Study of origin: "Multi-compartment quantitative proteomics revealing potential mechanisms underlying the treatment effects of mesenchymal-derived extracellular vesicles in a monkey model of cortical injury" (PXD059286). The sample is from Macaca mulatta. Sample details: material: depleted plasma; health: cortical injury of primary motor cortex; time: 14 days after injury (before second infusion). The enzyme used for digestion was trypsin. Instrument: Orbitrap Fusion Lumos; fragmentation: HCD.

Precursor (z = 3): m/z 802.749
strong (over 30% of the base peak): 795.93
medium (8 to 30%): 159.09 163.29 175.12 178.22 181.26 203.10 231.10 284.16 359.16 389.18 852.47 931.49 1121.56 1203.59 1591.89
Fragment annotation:
y14++ 795.93
y15++ 852.47
y17++ 931.49
imm(W) 159.09
b20-H2O++ 1121.56
b2 231.10
b3 359.16
a2 203.10
Top hit: TEQWSALPPETKDHAVDLIQK
Confidence: 0.90
Other candidates: -
Modified residues: none
Chemical formula: C107H168N28O35
Matched intensity: 66%
Precursor neutral mass: 2405.225 Da
Residues the ladder does not order: T1-E2, S5-A6, P8-K21